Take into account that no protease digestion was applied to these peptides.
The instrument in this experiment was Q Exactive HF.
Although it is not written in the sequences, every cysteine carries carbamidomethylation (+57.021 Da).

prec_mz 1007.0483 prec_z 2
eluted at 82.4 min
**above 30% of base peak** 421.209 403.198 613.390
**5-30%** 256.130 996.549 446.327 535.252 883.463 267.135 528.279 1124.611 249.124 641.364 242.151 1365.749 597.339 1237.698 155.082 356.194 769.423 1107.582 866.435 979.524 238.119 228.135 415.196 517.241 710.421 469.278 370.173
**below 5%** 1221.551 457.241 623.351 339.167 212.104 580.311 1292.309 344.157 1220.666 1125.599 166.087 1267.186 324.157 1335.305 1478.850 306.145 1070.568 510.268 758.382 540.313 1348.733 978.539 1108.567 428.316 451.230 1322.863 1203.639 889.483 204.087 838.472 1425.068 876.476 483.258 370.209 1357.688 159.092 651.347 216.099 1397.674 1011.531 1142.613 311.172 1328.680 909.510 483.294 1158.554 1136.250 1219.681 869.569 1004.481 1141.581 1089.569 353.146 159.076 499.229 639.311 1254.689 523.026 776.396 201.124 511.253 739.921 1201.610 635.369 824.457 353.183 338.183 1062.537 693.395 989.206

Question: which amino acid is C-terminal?
Phenylalanine (F)

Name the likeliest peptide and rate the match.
{"ISQQALQNLQLQLNPGTF": "90%"}

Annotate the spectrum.
y1 +F 166.087 | y2 +T 267.135 | y3 +G 324.157 | y4 +P 421.209 | y5 +N 535.252 | y7 +QL 776.396 | y8 +L 889.483 | b2 +IS 201.124 | b4 +QQ 457.241 | b5 +A 528.279 | b6 +L 641.364 | b7 +Q 769.423 | b8 +N 883.463 | b9 +L 996.549 | b10 +Q 1124.611 | b11 +L 1237.698 | b12 +Q 1365.749 | b13 +L 1478.850 | y2-18 249.124 | y3-18 306.145 | y4-18 403.198 | y5-18 517.241 | y7-18 758.382 | b3-18 311.172 | b5-18 510.268 | b5-17 511.253 | b6-18 623.351 | b8-17 866.435 | b9-18 978.539 | b9-17 979.524 | b10-17 1107.582 | b11-18 1219.681 | b11-17 1220.666 | b12-17 1348.733 | internal PG 155.082 | internal GT 159.076 | internal NP 212.104 | internal SQ 216.099 | internal NL 228.135 | internal PGT-18 238.119 | internal LQ 242.151 | internal PGT 256.130 | internal SQQ 344.157 | internal LQN 356.194 | internal NPGT 370.173 | internal QLQ 370.209 | internal SQQA 415.196 | internal LQNL 469.278 | internal LQLQ 483.294